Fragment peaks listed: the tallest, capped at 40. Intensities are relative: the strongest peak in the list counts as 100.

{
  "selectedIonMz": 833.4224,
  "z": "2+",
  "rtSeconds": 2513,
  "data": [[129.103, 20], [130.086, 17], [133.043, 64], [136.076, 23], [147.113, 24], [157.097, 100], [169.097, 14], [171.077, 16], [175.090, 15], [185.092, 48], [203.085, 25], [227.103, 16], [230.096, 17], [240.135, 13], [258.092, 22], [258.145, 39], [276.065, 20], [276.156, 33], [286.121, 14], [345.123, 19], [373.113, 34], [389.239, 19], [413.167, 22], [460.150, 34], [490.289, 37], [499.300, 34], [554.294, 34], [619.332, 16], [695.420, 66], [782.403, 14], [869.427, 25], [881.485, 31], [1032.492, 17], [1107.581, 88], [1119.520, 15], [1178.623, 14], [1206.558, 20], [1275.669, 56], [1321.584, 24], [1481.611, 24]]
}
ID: MATSPAPEGEPVPQVR
Match confidence: 0.90
Lower-ranked matches: nothing close
Modifications: none | Chemical formula: C71H116N20O24S | Precursor mass error: +6.6 ppm | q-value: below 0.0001
Interpreted peaks:
a2: 175.09
b2: 203.09
b3-H2O: 286.12
internal-PEGE: 413.17
y4: 499.30
y10++: 554.29
y6: 695.42
y8: 881.49
y10: 1107.58
y11: 1178.62
y12: 1275.67
Apparently also in the isolation window: SPC(cam)DSSYSYETIEK, charge 2, m/z 833.34; its peaks: y1 147.11, b2 185.09, y2 276.16, b3 345.12, y3 389.24, b4 460.15, y4 490.29, y5 619.33, y7 869.43, y8 1032.49, y9 1119.52, y10 1206.56, y11 1321.58, y12 1481.61

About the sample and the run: Sample species: Felis catus. Experimental condition: material: brain tissue; health: healthy. Peptides were produced with trypsin as the protease. Acquired on Q Exactive HF with HCD.